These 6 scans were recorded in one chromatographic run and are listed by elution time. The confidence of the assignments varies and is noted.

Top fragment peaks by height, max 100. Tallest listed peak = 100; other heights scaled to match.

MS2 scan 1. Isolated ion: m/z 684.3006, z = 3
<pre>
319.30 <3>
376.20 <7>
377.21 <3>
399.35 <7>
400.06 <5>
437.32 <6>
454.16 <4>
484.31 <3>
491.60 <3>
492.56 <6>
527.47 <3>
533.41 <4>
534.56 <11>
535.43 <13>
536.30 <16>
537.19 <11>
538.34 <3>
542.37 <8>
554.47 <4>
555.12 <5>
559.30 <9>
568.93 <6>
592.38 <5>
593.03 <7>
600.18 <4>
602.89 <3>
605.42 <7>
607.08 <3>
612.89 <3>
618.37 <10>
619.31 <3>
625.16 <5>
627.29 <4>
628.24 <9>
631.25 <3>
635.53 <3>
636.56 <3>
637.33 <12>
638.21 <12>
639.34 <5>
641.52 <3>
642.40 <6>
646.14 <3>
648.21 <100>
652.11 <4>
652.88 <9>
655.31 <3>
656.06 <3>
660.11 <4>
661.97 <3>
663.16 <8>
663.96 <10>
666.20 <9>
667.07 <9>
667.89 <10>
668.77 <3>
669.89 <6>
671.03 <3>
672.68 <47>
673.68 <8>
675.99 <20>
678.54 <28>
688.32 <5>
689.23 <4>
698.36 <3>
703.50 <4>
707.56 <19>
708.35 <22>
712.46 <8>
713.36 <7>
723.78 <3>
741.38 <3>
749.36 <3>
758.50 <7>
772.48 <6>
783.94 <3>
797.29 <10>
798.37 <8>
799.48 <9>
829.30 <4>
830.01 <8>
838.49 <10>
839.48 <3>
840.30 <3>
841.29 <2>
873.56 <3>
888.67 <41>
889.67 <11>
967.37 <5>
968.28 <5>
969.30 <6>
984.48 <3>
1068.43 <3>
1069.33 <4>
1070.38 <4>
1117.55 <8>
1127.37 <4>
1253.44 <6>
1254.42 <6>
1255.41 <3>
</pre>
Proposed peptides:
1) (tmt)-C(cam)SC(cam)SDQTGQC(cam)TC(cam)K(tmt) with an M+1 precursor	0.90
Modified residues: a TMT 6/10/11-plex tag on the N-terminus, carbamidomethylation on C1, carbamidomethylation on C3, carbamidomethylation on C10, carbamidomethylation on C12 and a TMT 6/10/11-plex tag on K13
Matched intensity: 14%
Order taken from the database: C1-S4, D5-Q6, G8-Q9, C10-T11
Fragment assignments:
y1 376.20
y1 13C 377.21
b7^2+ 534.56
y2 536.30
b9-H2O^2+ 618.37
y3 or b3 637.33
y9^2+ 663.96
y10^2+ or b10^2+ 707.56
y4 797.29
b6 967.37
b7 1068.43
b9 1253.44

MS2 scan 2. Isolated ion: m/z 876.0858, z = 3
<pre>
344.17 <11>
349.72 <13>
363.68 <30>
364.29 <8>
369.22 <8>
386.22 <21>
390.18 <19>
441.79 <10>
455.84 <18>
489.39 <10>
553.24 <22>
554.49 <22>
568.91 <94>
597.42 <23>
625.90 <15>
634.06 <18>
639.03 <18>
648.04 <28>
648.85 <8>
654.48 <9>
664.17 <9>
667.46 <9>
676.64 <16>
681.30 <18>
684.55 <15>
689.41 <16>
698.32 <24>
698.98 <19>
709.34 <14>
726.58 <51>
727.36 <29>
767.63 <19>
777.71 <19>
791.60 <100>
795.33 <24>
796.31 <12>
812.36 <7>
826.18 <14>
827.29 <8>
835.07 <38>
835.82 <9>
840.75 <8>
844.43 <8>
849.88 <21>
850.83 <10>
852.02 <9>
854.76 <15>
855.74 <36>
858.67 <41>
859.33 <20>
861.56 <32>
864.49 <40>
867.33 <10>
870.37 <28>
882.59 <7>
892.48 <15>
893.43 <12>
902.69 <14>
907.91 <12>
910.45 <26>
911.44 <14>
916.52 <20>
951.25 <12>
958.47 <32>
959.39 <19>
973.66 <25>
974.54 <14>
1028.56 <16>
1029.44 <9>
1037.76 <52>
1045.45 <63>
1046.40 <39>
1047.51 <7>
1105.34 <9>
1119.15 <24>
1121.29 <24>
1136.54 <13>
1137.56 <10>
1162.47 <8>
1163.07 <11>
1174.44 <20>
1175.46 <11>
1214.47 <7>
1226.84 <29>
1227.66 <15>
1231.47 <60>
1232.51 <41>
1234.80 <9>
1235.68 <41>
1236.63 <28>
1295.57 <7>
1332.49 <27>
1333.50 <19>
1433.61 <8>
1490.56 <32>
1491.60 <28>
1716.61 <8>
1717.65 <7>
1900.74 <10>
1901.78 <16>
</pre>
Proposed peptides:
1) (tmt)-RPGGEPSPEGTTGQ(deam)SYNQYSQR	0.95
Modified residues: a TMT 6/10/11-plex tag on the N-terminus and deamidation on Q14
Precursor error: +3.7 ppm
Matched intensity: 66%
Order taken from the database: P2-E5, P8-E9
Fragment assignments:
b5^2+ 363.68
b1 386.22
y3 390.18
b7^2+ 455.84
y4 553.24
b9^2+ 568.91
b4 or b10^2+ 597.42
b11-H2O^2+ 639.03
b11^2+ 648.04
y5 681.30
b12-H2O^2+ 689.41
b12^2+ or a5 698.32
b5-NH3 709.34
b13^2+ or b5 726.58
b14^2+ 791.60
y6 795.33
y6 13C 796.31
b15^2+ 835.07
y15^2+ 858.67
p-H2O^3+ 870.37
a7 882.59
b7-H2O 892.48
y16^2+ 902.69
b7 910.45
b7 13C 911.44
b16^2+ 916.52
y17^2+ 951.25
y7 958.47
y7 13C 959.39
b17^2+ 973.66
b18^2+ 1037.76
y8 1045.45
y8 13C 1046.40
b19^2+ 1119.15
y21^2+ 1121.29
b9 1136.54
b9 13C 1137.56
b20^2+ 1162.47
y9 1174.44
y9 13C 1175.46
y10-NH3 1214.47
b21^2+ 1226.84
y10 1231.47
y10 13C 1232.51
y11 1332.49
y11 13C 1333.50
y12 1433.61
y13 1490.56
y13 13C 1491.60
y15 1716.61
y15 13C 1717.65
y17 1900.74

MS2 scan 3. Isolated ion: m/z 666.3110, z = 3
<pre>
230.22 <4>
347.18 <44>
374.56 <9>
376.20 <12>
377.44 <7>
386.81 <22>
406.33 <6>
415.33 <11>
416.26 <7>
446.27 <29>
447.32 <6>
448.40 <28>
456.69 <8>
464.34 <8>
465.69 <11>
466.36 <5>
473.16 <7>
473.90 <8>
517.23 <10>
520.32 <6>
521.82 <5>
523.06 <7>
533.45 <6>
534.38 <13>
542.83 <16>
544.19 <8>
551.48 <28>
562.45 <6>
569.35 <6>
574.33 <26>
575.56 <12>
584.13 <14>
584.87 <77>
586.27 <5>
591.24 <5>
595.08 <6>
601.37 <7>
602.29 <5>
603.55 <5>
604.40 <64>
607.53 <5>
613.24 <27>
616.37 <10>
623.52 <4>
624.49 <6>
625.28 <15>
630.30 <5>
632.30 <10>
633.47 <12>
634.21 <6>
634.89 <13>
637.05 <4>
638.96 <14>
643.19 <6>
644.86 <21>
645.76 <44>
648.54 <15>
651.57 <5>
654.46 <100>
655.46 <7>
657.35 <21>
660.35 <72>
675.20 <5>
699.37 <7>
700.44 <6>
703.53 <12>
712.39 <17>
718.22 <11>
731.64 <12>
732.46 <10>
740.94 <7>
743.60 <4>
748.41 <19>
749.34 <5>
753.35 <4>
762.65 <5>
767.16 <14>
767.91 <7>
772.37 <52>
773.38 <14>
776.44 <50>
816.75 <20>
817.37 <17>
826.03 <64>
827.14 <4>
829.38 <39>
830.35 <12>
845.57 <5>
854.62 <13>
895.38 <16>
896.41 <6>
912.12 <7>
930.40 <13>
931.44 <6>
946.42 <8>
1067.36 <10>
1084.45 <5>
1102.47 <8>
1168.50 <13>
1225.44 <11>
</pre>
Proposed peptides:
1) (tmt)-GEQGFM(ox)GN(deam)TGPTGAVGDR	0.95
Modified residues: a TMT 6/10/11-plex tag on the N-terminus, oxidation on M6 and deamidation on N8
Precursor error: -2.4 ppm
Matched intensity: 55%
Order taken from the database: G1-Q3, G7-N8, P11-T12
Fragment assignments:
y3 347.18
y8^2+ 386.81
y9^2+ 415.33
y4 446.27
y4 13C 447.32
y10^2+ 465.69
y5 517.23
b3 544.19
y6 574.33
b9^2+ 584.87
b4 601.37
b10-H2O^2+ 604.40
b10^2+ 613.24
y13^2+ 625.28
y7-H2O 657.35
p-H2O^3+ 660.35
b12-H2O^2+ 703.53
b12^2+ 712.39
b13^2+ 740.94
b5 748.41
b5 13C 749.34
y8 772.37
y8 13C 773.38
b14^2+ 776.44
b15^2+ 826.03
y9 829.38
y9 13C 830.35
b16^2+ 854.62
b6 895.38
b6 13C 896.41
b17^2+ 912.12
y10 930.40
y10 13C 931.44
b8 1067.36
y12 1102.47
b9 1168.50
b10 1225.44

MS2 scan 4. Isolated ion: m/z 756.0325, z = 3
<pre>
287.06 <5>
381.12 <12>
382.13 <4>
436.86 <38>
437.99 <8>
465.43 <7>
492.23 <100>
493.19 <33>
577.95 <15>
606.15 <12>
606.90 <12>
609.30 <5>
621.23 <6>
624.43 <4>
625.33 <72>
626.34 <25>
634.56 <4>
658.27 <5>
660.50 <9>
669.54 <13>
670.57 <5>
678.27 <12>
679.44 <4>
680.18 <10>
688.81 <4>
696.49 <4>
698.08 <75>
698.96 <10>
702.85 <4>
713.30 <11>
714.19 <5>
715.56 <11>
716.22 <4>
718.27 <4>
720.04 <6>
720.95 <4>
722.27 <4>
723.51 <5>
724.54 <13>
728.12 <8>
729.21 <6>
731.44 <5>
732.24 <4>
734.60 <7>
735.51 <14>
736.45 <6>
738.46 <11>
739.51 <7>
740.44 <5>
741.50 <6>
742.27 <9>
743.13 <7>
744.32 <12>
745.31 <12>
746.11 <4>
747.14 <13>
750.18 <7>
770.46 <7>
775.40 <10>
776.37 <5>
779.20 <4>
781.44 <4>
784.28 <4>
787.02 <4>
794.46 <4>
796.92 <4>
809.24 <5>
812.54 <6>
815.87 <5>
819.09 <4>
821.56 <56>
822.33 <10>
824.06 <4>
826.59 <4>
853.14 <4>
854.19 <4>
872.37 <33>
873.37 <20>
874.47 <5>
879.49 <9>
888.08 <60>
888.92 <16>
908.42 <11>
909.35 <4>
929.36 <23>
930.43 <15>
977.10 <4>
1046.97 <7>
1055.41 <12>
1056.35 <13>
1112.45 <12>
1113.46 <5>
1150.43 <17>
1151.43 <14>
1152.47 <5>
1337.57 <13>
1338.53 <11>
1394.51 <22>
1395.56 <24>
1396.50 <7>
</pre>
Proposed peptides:
1) (tmt)-GPP(ox)GAPGEM(ox)GPQGPPGEP(ox)GFR	0.55
2) (tmt)-GPP(ox)GAP(ox)GEMGPQGPPGEP(ox)GFR	0.10
3) something unlisted	0.35
Fragment assignments, assuming the first:
b1 287.06
y8^2+ 436.86
y4 492.23
y4 13C 493.19
y11^2+ 577.95
y12^2+ 606.15
y5 621.23
b5 625.33
b5 13C 626.34
b12-H2O^2+ 660.50
b12^2+ 669.54
y6 678.27
y6 13C 679.44
y13^2+ 680.18
b13-H2O^2+ 688.81
b13^2+ 698.08
b6 722.27
y14-H2O^2+ 735.51
y14^2+ 744.32
y7 775.40
y7 13C 776.37
y16^2+ 821.56
y8 872.37
y8 13C 873.37
b17^2+ 888.08
b8 908.42
b8 13C 909.35
y9 929.36
y9 13C 930.43
b9 1055.41
b10 1112.45
b10 13C 1113.46
b12 1337.57
b12 13C 1338.53
b13 1394.51
b13 13C 1395.56

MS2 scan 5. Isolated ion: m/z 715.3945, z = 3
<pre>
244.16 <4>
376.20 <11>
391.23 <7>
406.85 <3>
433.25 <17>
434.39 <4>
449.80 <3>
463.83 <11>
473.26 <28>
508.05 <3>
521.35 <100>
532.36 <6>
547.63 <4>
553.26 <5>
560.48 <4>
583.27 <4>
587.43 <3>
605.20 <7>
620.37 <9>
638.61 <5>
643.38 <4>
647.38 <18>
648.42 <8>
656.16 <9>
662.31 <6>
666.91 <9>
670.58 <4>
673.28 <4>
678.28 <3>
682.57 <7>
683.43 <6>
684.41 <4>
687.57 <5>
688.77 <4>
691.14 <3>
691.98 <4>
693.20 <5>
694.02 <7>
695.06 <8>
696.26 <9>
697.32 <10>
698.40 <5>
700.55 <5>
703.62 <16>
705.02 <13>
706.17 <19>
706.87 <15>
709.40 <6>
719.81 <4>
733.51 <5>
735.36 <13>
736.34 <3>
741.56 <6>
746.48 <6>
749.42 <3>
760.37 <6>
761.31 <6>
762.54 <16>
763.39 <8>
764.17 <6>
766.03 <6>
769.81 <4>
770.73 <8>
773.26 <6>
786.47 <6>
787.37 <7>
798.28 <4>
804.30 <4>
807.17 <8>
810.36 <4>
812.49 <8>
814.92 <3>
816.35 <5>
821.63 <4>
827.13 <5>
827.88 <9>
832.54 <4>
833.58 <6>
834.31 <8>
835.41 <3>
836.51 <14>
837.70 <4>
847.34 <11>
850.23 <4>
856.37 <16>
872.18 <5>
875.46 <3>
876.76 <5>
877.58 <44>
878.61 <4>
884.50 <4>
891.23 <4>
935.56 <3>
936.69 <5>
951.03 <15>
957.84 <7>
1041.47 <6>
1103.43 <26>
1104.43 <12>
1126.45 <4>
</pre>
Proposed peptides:
1) K(tmt)PIEDPANDTVDFPK(tmt)	0.90
Modified residues: a TMT 6/10/11-plex tag on K1 and a TMT 6/10/11-plex tag on K15
Precursor error: +2.3 ppm
Matched intensity: 17%
Order taken from the database: K1-E4, P6-D9
Fragment assignments:
y1 376.20
y2 473.26
y3 620.37
b10^2+ 656.16
y10^2+ 666.91
b11-H2O^2+ 696.26
b4 697.32
b4 13C 698.40
y4 735.36
y4 13C 736.34
b5 812.49
b13-NH3^2+ or b13-H2O^2+ 827.88
b13^2+ or y13-H2O^2+ 836.51
y6 935.56

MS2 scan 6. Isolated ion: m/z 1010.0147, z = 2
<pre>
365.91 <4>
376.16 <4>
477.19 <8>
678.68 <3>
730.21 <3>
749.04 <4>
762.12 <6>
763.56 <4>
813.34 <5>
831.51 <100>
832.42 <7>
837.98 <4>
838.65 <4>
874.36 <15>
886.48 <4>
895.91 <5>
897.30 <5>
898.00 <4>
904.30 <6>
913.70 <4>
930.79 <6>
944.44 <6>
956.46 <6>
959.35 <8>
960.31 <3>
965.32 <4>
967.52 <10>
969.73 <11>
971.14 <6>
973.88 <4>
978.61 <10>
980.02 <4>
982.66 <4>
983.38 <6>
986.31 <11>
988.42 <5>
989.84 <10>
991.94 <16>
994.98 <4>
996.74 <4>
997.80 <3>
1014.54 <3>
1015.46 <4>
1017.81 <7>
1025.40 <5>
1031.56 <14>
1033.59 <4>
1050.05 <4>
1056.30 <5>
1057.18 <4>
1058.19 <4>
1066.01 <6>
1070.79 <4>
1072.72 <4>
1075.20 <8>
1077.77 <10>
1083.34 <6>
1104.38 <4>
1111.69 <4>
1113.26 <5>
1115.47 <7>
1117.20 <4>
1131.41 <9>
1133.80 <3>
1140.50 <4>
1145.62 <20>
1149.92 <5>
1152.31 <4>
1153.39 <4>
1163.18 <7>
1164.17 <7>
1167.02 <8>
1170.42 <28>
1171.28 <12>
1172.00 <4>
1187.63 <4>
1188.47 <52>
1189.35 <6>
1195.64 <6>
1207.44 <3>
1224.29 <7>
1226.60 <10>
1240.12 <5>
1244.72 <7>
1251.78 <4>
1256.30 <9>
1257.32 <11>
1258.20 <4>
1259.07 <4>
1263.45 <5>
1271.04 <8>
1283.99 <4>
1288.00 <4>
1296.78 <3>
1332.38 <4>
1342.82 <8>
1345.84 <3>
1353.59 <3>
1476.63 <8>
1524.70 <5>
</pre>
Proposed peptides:
1) DIC(cam)EEQVNSLPGSITK(tmt)	0.99
Modified residues: carbamidomethylation on C3 and a TMT 6/10/11-plex tag on K16
Precursor error: -2.2 ppm
Matched intensity: 39%
Order taken from the database: D1-Q6, S9-L10, P11-I14
Fragment assignments:
y1 376.16
y2 477.19
y6 831.51
y6 13C 832.42
b7 874.36
b8 988.42
y8-NH3 1014.54
y8 1031.56
y9 1145.62
b10-H2O 1170.42
b10-H2O 13C 1171.28
b10 1188.47
b10 13C 1189.35
y10-H2O 1226.60
y10 1244.72
b14-H2O 1524.70

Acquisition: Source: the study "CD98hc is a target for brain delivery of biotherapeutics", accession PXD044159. Source organism: Homo sapiens. Enzyme: trypsin. Acquired on Orbitrap Fusion with CID. Fragment masses are of low resolution, good to about 0.5 m/z.